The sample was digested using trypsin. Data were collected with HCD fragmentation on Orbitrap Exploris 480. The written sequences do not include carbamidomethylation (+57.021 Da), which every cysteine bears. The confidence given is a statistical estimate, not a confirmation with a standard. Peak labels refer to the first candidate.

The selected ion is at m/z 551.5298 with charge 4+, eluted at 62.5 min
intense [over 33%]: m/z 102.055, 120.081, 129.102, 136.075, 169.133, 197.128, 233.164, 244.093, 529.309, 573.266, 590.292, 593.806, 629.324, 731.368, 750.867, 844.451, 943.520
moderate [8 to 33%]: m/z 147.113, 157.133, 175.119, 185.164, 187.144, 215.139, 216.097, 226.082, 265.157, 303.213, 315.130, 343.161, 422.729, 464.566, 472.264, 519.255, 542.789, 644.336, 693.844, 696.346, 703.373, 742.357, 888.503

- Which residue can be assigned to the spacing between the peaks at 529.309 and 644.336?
  Observed difference: 115.027. Matching residue: aspartate (D). Residue mass: 115.027.

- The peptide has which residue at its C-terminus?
  Arginine (R)

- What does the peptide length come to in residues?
  It contains 19 residues.

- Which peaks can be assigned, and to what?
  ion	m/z
y4	529.309
y7	844.451
b5	590.292
y6	731.368
immonium F	120.081
internal NE	244.093
y13++	750.867
immonium E	102.055
y10++	593.806
y8	943.520
b5-NH3	573.266
y11++	629.324
y7++	422.729
internal NEA	315.130
y2	303.213
internal NE-CO	216.097
y1	175.119
y8++	472.264
b6	703.373
b4	519.255
internal NEV	343.161
y5	644.336
y13-NH3++	742.357
y4++	265.157
internal NE-H2O	226.082
y12++	693.844

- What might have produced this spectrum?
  {"DKFQAINEANEVLSDPEKR": 0.99}

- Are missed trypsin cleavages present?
  Uncut after K2 and K18; total 2.

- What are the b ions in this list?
  b4, b5 and b6.

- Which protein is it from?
  DnaJ region (HMPREF2531_00431, A0A139LU40, Bacteroides intestinalis), residues 45 to 63 (shared; other genes: 6).

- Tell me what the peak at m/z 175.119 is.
  That's y1 at m/z 175.119, in other words the last residue (R), charge 1+.